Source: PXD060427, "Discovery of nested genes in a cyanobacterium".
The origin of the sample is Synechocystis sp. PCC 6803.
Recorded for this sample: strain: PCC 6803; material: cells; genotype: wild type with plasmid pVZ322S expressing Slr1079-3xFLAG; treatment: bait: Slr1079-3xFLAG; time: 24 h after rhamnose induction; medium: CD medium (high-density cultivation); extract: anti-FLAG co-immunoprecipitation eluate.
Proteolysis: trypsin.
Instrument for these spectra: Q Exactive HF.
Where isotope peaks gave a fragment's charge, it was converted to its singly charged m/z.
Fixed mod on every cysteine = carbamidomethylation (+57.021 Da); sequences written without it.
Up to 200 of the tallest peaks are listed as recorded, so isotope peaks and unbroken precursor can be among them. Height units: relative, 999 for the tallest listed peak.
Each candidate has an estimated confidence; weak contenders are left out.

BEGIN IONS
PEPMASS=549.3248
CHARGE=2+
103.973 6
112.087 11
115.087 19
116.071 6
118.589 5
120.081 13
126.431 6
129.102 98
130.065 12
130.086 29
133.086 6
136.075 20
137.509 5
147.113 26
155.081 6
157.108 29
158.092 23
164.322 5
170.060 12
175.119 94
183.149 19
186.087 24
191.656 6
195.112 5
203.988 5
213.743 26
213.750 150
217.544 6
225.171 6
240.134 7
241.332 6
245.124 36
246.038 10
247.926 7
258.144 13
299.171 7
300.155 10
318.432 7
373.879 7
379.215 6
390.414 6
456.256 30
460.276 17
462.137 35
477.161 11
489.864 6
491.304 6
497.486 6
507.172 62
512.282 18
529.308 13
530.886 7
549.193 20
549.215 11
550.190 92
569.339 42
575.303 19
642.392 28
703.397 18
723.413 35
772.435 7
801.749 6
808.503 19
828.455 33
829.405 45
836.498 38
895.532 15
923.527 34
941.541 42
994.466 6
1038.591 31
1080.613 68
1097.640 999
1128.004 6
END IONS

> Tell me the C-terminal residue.
Arginine, i.e. R.

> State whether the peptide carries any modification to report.
No, none to report.

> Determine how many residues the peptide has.
10 residues in total.

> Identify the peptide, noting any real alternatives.
RLGELPGLSR (99%)

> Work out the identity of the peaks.
112.087 immonium R-NH3, 157.108 y1-H2O, 158.092 y1-NH3, 175.119 y1, 240.134 internal-GLS-H2O, 245.124 y2-NH3, 258.144 internal-GLS, 300.155 internal-LGE, 456.256 b4, 512.282 y5-NH3, 529.308 y5, 569.339 b5, 642.392 y6, 723.413 b7, 808.503 a8, 828.455 y8, 836.498 b8, 895.532 a9, 923.527 b9, 941.541 y9, 1097.640 p

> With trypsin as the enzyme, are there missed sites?
Count: 1. Location: after R1.

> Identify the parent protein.
Small ribosomal subunit protein uS4 (rpsD, P48939), residues 14 to 23.

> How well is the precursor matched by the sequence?
That is an error of -0.2 ppm, since the calculated m/z is 549.3249.

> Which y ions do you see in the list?
y1, y5, y6, y8 and y9.